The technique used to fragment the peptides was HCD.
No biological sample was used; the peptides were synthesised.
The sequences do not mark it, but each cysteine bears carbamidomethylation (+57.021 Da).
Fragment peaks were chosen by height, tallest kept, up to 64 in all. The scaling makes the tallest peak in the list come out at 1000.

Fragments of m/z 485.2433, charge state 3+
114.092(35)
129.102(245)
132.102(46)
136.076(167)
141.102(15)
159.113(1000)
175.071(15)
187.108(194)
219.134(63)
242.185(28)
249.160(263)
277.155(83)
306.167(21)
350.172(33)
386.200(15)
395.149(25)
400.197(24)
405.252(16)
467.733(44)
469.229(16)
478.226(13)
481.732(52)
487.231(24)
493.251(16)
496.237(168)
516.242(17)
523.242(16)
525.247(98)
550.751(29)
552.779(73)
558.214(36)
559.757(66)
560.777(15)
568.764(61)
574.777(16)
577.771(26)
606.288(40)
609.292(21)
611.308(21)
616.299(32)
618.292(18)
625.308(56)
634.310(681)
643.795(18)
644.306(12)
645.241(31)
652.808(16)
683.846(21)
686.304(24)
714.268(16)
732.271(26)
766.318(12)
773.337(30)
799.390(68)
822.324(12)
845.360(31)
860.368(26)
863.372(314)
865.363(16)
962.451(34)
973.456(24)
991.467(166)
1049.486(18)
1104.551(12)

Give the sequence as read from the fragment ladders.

Precursor (3+) at m/z 485.2433: neutral mass 1452.708 Da.

In the y series, reading runs from the C-terminus and begins at water plus a proton (19.018):
y1 132.102: +113.084 = L/I
y2 219.134: +87.032 = S
y3 306.167: +87.033 = S
y4 469.229: +163.062 = Y
y5 606.288: +137.059 = H
y6 766.318: +160.030 = C(+57.02)
y7 863.372: +97.054 = P
y8 991.467: +128.095 = K
y9 1104.551: +113.084 = L/I
From: last y ion; to: whole peptide (MH+); difference: 349.16 = an unread stretch

The b series goes from the N-terminus, and its starting value is a proton (1.007):
b2 187.108: +186.101 = possibly S + V
b3 350.172: +163.064 = Y

Partial sequence: [186.101 Da]YLKPCHYSSL. I and L are not distinguished.

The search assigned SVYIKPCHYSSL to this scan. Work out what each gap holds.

- SV: calculated 186.100, observed 186.101
Total: 1452.707 Da calculated, 1452.708 Da from the precursor.

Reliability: 0.99
Fragment annotation:
114.092  y1-18
132.102  y1
136.076  Imm-Y
159.113  a2
175.071  internal-SS
187.108  b2
219.134  y2
242.185  internal-IK
249.160  internal-YI-28
277.155  internal-YI
306.167  y3
350.172  b3
395.149  internal-PCH
405.252  internal-YIK
469.229  y4
487.231  y8-18^2
493.251  b8^2
496.237  y8^2
523.242  internal-KPCH
552.779  y9^2
558.214  internal-PCHY
574.777  b9^2
606.288  y5
609.292  b10-18^2
618.292  b10^2
625.308  y10-18^2
634.310  y10^2
645.241  internal-PCHYS
652.808  b11-18^2
683.846  y11^2
766.318  y6
845.360  y7-18
863.372  y7
973.456  y8-18
991.467  y8
1104.551  y9